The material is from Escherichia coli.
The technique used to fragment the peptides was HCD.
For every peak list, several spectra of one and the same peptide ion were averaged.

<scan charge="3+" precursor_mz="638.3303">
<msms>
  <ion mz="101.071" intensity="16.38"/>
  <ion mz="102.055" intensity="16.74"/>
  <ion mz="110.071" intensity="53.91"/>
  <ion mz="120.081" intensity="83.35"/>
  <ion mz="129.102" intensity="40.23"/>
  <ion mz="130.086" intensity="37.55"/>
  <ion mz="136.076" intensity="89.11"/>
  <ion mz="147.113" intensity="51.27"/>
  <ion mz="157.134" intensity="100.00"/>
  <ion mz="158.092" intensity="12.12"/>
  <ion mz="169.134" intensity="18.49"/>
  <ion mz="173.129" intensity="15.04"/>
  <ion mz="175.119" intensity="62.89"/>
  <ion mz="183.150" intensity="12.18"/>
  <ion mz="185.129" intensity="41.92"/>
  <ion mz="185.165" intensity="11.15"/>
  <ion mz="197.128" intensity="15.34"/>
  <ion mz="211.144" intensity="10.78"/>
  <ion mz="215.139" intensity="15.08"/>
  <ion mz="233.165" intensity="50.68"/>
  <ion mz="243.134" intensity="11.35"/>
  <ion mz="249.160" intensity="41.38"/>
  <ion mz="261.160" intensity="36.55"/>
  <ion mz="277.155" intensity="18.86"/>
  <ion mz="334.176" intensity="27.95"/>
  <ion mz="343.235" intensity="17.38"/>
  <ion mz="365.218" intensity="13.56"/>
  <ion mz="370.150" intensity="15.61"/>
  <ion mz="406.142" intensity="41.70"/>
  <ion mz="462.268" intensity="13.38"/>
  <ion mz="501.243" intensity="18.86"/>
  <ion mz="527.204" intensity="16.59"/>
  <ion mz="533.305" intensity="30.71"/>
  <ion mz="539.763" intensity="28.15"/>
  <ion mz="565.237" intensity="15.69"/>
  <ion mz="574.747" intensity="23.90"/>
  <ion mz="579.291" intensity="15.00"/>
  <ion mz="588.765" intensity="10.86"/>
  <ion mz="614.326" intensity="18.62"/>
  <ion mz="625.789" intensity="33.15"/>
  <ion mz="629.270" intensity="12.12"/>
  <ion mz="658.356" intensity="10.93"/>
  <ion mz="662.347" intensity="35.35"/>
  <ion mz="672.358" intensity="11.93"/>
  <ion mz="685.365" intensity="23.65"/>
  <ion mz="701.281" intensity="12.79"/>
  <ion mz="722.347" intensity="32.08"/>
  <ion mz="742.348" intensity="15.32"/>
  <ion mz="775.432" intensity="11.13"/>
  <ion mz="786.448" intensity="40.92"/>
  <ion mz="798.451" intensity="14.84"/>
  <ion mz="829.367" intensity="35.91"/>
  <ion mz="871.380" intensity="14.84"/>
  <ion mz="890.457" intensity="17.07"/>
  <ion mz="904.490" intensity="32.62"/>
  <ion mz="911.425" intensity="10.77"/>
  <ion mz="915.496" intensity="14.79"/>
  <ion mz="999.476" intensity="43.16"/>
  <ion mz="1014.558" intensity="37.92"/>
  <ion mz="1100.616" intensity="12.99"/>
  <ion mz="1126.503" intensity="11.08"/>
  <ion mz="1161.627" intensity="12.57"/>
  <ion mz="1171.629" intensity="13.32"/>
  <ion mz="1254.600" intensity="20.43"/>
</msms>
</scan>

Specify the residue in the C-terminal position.
Arginine (R).

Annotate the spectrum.
102.055 = imm E, 110.071 = imm H, 136.076 = imm Y, 157.134 = a2, 158.092 = y1-17, 175.119 = y1, 185.129 = b2, 462.268 = y4, 533.305 = y5, 579.291 = b6, 662.347 = y6, 742.348 = b7, 775.432 = y7, 890.457 = y8, 1171.629 = y11

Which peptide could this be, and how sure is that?
LAEAGHYPAIDIEASISR
Probability: 99%
Not ruled out: none

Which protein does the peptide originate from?
Flagellum-specific ATP synthase (fliI, P52612), residues 357 to 374.